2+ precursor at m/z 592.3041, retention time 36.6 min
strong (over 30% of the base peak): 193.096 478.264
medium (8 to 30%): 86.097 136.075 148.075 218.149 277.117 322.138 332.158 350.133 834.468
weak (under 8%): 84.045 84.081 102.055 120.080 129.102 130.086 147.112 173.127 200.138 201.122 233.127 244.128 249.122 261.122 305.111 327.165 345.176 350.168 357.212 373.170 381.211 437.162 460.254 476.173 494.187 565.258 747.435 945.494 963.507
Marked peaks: y1+ +K = 147.11 | y2+ +A = 218.15 | y3+ +Y = 381.21 | y4+ +P = 478.26 | y7+ +GVI = 747.44 | y8+ +S = 834.47 | y9+ +E = 963.51 | b2+ +[Carbamidomethyl]-YE = 350.13 | b3+ +S = 437.16 | b4+ +G = 494.19 | y1-H2O+ = 129.10 | y1-NH3+ = 130.09 | y2-H2O+ = 200.14 | y2-NH3+ = 201.12 | y4-H2O+ = 460.25 | y9-H2O+ = 945.49 | b4-H2O+ = 476.17 | a1+ = 193.10 | a2+ = 322.14 | int PY-CO = 233.13 | int SGV = 244.13 | int PY = 261.12 | int PYA = 332.16 | int SGVI = 357.21 | int ESGV = 373.17 | imm(E-H2O) = 84.05 | imm(K-NH3) = 84.08 | imm(L/I) = 86.10 | imm(E) = 102.06 | imm(Y) = 136.08
Suggested sequence: [Carbamidomethyl]-YESGVIPYAK
Estimated probability: 90%
PTMs: carbamidomethylation on the N-terminus; Calculated monoisotopic mass: 1182.5921 Da; Precursor mass error: +1.3 ppm; Cleavages seen: 8 of 9; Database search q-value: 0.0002; Protein match: Ribulose bisphosphate carboxylase large chain (rbcL, Q9TK52); Protein positions: 16-25; Observed mass: 1182.594 Da

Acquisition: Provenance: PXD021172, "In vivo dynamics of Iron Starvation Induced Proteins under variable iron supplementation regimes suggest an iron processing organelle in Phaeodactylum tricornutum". Taxonomy: Phaeodactylum tricornutum. Sample details: material: cells. The digesting enzyme was trypsin. The data come from Q Exactive Plus.